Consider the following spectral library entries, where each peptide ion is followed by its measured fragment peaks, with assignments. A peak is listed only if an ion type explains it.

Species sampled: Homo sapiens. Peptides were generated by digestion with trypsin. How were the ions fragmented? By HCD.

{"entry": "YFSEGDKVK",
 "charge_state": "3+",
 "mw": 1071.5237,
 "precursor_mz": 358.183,
 "moz": [102.0553, 120.0809, 129.1023, 130.0864, 136.0756, 147.1127, 189.0871, 207.1139, 217.0799, 235.1082, 246.1810, 283.1433, 311.1366, 329.1810, 374.2766, 381.7036, 455.2389, 546.3231, 657.3595, 675.3617, 762.3959],
 "int": [5.4, 54.5, 24.8, 9.7, 100.0, 13.3, 9.7, 9.6, 8.3, 2.7, 2.0, 11.2, 2.6, 2.0, 2.1, 13.7, 2.9, 15.1, 2.1, 3.3, 8.7],
 "ann": ["Imm-E", "Imm-F", "y1-H2O", "y1-NH3", "Imm-Y", "y1", "int(SE-CO)", "int(FS-CO)", "int(SE)", "int(FS)", "y2", "a2", "b2", "y6-H2O^2", "y3", "y7^2", "y8^2", "y5", "y6-H2O", "y6", "y7"]}
Certainty: 99%

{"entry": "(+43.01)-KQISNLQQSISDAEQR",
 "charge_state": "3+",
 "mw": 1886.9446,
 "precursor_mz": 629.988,
 "moz": [158.0923, 172.1081, 175.1187, 283.1397, 286.1500, 300.1646, 303.1766, 315.1665, 413.2505, 503.2559, 596.3145, 597.2997, 614.3257, 618.2841, 705.3142, 818.3965, 905.4337],
 "int": [35.2, 25.4, 100.0, 76.6, 39.1, 40.3, 70.2, 31.8, 34.5, 89.7, 17.9, 17.2, 28.6, 28.3, 91.7, 26.7, 35.4],
 "ann": ["y1-NH3", "b1", "y1", "b2-NH3", "y2-NH3", "b2", "y2", "int(ISN)", "b3", "y4", "b5-H2O", "b5-NH3", "b5", "y5", "y6", "y7", "y8"]}
Certainty: 99%